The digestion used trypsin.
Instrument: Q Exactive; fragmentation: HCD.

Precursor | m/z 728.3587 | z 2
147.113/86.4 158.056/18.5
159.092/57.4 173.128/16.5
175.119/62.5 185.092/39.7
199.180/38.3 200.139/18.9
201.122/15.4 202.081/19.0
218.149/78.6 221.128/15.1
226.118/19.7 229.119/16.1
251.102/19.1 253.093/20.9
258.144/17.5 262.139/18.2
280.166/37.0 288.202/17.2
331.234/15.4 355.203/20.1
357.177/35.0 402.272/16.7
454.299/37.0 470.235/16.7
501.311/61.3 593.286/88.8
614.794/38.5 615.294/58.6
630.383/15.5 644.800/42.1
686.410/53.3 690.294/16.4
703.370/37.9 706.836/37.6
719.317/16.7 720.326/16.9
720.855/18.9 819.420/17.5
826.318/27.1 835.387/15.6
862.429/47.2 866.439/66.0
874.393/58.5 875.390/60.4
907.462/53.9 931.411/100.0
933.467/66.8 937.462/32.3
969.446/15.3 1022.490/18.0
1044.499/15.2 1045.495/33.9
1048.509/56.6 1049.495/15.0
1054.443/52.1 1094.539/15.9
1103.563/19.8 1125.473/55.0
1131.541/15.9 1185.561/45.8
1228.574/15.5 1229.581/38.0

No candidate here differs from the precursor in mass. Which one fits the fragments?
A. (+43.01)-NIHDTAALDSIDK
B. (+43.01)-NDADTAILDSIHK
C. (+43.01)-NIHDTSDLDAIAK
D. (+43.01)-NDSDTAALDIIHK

(C)
Looking at matched b and y ions, we get 6 for A, 2 for B, 12 for C and 2 for D.

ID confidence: strong
Peak assignments:
  147.113 y1
  158.056 b1
  200.139 y2-H2O
  201.122 y2-NH3
  218.149 y2
  331.234 y3
  402.272 y4
  593.286 y11^2
  630.383 y6
  826.318 b7
  1048.509 y10
  1054.443 b9
  1125.473 b10
  1185.561 y11